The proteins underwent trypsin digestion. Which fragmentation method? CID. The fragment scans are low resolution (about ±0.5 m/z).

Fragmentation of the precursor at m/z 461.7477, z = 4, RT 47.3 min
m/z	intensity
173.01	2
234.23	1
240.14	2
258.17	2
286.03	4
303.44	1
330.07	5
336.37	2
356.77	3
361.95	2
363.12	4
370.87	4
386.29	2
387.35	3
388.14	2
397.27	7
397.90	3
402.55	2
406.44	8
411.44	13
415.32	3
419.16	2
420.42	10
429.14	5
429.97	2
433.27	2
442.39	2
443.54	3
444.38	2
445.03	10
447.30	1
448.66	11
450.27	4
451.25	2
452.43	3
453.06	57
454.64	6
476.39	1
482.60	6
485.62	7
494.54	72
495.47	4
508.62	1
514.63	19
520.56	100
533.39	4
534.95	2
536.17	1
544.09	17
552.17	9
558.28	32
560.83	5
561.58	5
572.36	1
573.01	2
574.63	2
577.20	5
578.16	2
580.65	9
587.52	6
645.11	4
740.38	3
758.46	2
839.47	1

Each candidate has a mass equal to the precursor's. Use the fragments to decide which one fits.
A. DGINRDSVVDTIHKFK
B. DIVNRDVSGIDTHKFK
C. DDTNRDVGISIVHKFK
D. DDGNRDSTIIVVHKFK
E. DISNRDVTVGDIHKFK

Answer: A
Looking at matched b and y ions, we get 20 for A, 9 for B, 7 for C, 7 for D and 6 for E.

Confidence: confident, 99%
Fragment ions: 286.03: b3; 420.42: b8-H2O^2; 445.03: y7^2; 494.54: y8^2; 514.63: y13-H2O^3 or y13-NH3^3; 520.56: y13^3; 544.09: y9^2; 552.17: y14-H2O^3; 558.28: y14^3; 740.38: b7-H2O